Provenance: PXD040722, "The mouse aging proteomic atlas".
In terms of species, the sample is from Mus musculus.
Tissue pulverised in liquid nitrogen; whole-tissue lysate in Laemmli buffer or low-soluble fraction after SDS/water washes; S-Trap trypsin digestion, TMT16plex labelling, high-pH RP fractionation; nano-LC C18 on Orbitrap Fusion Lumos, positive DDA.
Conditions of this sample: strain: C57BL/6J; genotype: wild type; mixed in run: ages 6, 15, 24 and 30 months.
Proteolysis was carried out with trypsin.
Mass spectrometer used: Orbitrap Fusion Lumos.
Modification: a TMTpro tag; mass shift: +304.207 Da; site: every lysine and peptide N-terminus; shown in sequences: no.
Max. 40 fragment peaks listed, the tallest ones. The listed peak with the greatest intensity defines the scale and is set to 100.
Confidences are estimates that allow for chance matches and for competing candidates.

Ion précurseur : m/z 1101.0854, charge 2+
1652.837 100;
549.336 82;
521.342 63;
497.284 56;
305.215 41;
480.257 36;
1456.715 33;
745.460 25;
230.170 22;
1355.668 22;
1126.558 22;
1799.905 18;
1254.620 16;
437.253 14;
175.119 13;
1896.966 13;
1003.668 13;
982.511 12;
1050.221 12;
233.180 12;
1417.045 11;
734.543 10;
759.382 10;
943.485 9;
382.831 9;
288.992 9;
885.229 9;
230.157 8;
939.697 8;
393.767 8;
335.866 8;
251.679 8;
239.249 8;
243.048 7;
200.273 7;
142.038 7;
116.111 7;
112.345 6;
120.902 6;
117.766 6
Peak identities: {"y1": 175.119, "tag ion": 305.215, "y4-17": 480.257, "y4": 497.284, "a2": 521.342, "b2": 549.336, "b4": 745.460, "y8": 982.511, "y10": 1126.558, "y11": 1254.620, "y12": 1355.668, "y13": 1456.715, "y15": 1652.837, "y16": 1799.905}
Rank 1: PFPVTTQGSQQTQPPQR
Certainty: confident
Alternative assignments: n/a
Monoisotopic mass: 2200.1561 Da
Explained intensity: 69%
Bond coverage: 9 of 16
Protein match: Poly(A) polymerase alpha (Papola, Q61183)
Location: 2-18
Organism: Mus musculus
Measured neutral mass: 2200.156 Da
Residues whose order the peaks leave open: P3-V4, G8-S9, Q10-Q13, P14-Q16